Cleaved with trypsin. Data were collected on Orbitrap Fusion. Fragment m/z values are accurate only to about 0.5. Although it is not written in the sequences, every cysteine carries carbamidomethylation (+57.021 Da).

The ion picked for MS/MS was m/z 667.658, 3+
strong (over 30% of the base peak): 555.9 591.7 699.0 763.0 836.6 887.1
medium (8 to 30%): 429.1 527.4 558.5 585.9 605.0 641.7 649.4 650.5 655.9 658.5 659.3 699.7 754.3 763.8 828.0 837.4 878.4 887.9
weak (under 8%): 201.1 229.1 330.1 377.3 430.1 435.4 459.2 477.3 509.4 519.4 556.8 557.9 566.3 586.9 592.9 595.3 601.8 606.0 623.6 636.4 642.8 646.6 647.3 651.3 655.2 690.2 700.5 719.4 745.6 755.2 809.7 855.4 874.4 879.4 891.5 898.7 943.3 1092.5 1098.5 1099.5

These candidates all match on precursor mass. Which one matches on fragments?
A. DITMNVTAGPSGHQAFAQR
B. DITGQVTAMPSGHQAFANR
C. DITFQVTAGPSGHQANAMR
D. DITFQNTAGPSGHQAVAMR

Answer: D
A count of matched b and y ions gives 8 for A, 5 for B, 13 for C and 17 for D.

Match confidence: very high, 99%
Labelled peaks:
a2: 201.1
b2: 229.1
b3: 330.1
y3: 377.3
b4: 477.3
y10++: 527.4
y11++: 555.9
y12++ or y17+++: 591.7
b12++: 595.3
y13++: 641.7
y14++: 699.0
b6: 719.4
y15++: 763.0
y16++: 836.6
b8-NH3: 874.4
y17-NH3++ or y17-H2O++: 878.4
y17++: 887.1
b8: 891.5